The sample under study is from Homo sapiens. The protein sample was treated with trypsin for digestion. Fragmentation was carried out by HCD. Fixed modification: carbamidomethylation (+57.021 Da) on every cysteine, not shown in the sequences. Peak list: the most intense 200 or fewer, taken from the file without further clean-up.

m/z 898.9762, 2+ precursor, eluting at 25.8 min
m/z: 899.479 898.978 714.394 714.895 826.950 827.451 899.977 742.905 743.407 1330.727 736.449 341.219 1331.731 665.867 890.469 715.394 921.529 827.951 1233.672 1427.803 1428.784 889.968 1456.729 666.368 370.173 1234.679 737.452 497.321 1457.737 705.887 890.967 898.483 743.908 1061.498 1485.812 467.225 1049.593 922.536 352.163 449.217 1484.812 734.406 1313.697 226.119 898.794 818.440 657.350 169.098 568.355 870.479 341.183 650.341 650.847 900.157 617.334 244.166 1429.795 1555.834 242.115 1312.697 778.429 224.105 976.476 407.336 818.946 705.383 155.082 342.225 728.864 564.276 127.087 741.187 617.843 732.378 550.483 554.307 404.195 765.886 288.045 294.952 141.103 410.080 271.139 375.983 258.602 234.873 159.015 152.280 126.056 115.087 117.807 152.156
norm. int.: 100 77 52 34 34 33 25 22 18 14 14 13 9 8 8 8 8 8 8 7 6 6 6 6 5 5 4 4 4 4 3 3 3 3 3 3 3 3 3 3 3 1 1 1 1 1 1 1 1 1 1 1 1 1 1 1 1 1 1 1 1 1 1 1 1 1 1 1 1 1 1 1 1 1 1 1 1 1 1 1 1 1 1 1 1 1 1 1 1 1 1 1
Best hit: GSPAGPPPSQGQPAARPPK (prob. 99%)
Molecular formula: C78H125N25O24
Theoretical neutral mass: 1795.9329 Da
Precursor error: +2.7 ppm
Explained intensity: 94%
From protein: Protein cramped-like (CRAMP1, Q96RY5)
Position in protein: 644-662
Neutral mass: 1795.938 Da
Residues the ladder does not order: P8-S9, G11-Q12, P13-A14, P18-K19
Ion assignments:
* 127.087 = GP-CO internal
* 141.103 = PA-CO internal
* 155.082 = GP internal
* 169.098 = PA internal
* 224.105 = b3-H2O
* 226.119 = QP internal
* 242.115 = b3
* 244.166 = y2
* 341.219 = y3
* 342.225 = y3 M+1
* 352.163 = b5-H2O
* 370.173 = b5
* 449.217 = b6-H2O
* 467.225 = b6
* 497.321 = y4
* 564.276 = b7
* 568.355 = y5
* 617.334 = y12++
* 657.350 = y13-NH3++
* 665.867 = y13++
* 666.368 = y13++ M+1
* 705.383 = y14-H2O++
* 705.887 = y14-NH3++
* 714.394 = y14++
* 714.895 = y14++ M+1
* 715.394 = y14++ M+2
* 728.864 = b16++
* 736.449 = y7
* 737.452 = y7 M+1
* 742.905 = y15++
* 743.407 = y15++ M+1
* 743.908 = y15++ M+2
* 778.429 = y16++
* 818.440 = y17-NH3++
* 818.946 = y17-NH3++ M+1
* 826.950 = y17++
* 827.451 = y17++ M+1
* 827.951 = y17++ M+2
* 870.479 = y18++
* 889.968 = precursor-H2O++
* 890.469 = precursor-NH3++
* 890.967 = precursor-NH3++ M+1
* 898.978 = precursor++
* 899.479 = precursor++ M+1
* 899.977 = precursor++ M+2
* 921.529 = y9
* 922.536 = y9 M+1
* 1049.593 = y10
* 1061.498 = b12
* 1233.672 = y12
* 1234.679 = y12 M+1
* 1312.697 = y13-H2O
* 1313.697 = y13-NH3
* 1330.727 = y13
* 1331.731 = y13 M+1
* 1456.729 = b16
* 1457.737 = b16 M+1
* 1484.812 = y15
* 1485.812 = y15 M+1
* 1555.834 = y16